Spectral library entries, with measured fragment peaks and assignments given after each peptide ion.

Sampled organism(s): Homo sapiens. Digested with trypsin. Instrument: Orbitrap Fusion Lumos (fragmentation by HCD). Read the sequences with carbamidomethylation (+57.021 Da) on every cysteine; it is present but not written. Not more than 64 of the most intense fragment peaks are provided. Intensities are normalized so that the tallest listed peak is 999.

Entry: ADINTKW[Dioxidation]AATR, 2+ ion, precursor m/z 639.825
115.086 47
116.070 40
120.080 73
129.102 939
130.086 68
136.075 162
141.066 72
141.102 63
147.113 184
155.081 61
155.118 41
158.092 119 y1-NH3
159.076 58 a2
173.128 53
175.119 498 y1
178.260 999
183.112 45
187.071 140 b2
198.087 48
201.123 141
209.092 71
212.139 56
216.097 75
226.118 59
226.155 108
228.134 113
229.118 59
230.149 105
236.103 78
240.134 83
244.165 390
259.141 50 y2-NH3
264.097 66
266.125 45
276.167 58 y2
277.140 52
297.156 71
300.155 61 b3
330.178 54 y3-NH3
333.119 77
347.203 85 y3
351.130 100
357.250 42
390.246 45
418.209 48 internal KW[Dioxidation]A
418.240 456 y4
422.214 57
443.263 54
473.247 68
481.743 41
490.753 48
525.302 247
546.792 46 y9++
589.344 43
618.299 80 y5-H2O
636.309 328 y5
643.352 250
764.405 188 y6
782.425 76
815.460 57
865.452 229 y7
890.431 80
962.474 94 y8-NH3
979.495 194 y8
Estimated confidence: very likely

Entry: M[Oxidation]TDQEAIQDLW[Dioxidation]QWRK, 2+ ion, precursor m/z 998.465
157.097 90
167.081 57
175.119 108
178.259 999
199.071 52
209.139 58
221.095 121 a2
227.066 51
227.102 76
231.079 56 b2-H2O
244.093 170 internal DQ
249.090 321 b2
258.108 113 internal QE
282.108 61
300.119 51 b3-CH4SO
302.080 66
303.214 180 y2
320.091 52
329.146 143 internal QEA
345.141 69 internal TDQ
346.106 69 b3-H2O
356.109 51
357.177 82 internal IQD
361.198 80
364.117 142 b3
373.135 97 internal DQE
381.144 114
383.119 54
427.145 57
428.178 64 b4-CH4SO
444.172 73 internal DQEA
489.256 96
489.294 217 y3
492.176 110 b4
557.223 61 b5-CH4SO
593.221 52 a5
600.325 154 y4-NH3
603.207 54 b5-H2O
610.246 60
617.352 490 y4
621.217 125 b5
628.257 62 b6-CH4SO
655.330 76
672.358 69
674.245 53 b6-H2O
692.255 141 b6
820.410 49
835.419 175 y5
948.503 400 y6
957.459 50
1045.502 57
1063.524 326 y7
1173.577 85 y8-H2O
1174.568 120 y8-NH3
1176.581 70
1191.589 567 y8
1247.615 84
1304.674 333 y9
1358.676 57 y10-NH3
1375.710 376 y10
1486.730 51 y11-H2O
1487.727 51 y11-NH3
1504.746 147 y11
1747.831 52 y13
Estimated confidence: very likely